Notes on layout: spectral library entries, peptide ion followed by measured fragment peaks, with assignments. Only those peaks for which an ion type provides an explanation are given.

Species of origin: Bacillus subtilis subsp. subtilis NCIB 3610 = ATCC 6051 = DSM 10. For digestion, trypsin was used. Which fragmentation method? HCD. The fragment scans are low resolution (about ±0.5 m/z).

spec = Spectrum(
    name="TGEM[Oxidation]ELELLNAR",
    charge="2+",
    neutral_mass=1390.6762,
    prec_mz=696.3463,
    peaks=[(229.18, 0.075, "y2-NH3"), (246.04, 0.129, "y2"), (270.09, 0.157, "b3-H2O"), (288.19, 0.381, "b3"), (343.15, 0.149, "y3-NH3"), (360.12, 0.405, "y3"), (435.25, 0.141, "b4"), (456.24, 0.086, "y4-NH3"), (473.23, 0.487, "y4"), (474.13, 0.156, "y4 isotope"), (546.26, 0.087, "b5-H2O"), (564.01, 0.072, "b5"), (586.25, 0.645, "y5"), (587.31, 0.178, "y5 isotope"), (715.32, 1.000, "y6"), (716.43, 0.237, "y6 isotope"), (828.65, 0.876, "y7"), (957.76, 0.633, "y8"), (1104.52, 0.096, "y9")]
)
How sure: almost certain

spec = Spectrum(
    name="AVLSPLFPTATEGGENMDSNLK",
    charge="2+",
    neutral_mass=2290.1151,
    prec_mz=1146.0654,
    peaks=[(284.18, 0.734, "b3"), (353.15, 0.404, "b4-H2O"), (371.22, 1.000, "b4"), (461.24, 0.557, "y4"), (468.15, 0.304, "b5"), (558.21, 0.270, "y5-H2O"), (576.23, 0.336, "y5"), (710.35, 0.278, "b7-H2O"), (728.49, 0.399, "b7"), (782.38, 0.664, "y15^2+"), (821.21, 0.321, "y7"), (856.34, 0.597, "y16^2+"), (912.41, 0.404, "y17^2+"), (961.20, 0.408, "y18^2+"), (1007.48, 0.358, "y9"), (1064.38, 0.457, "y10")]
)
How sure: almost certain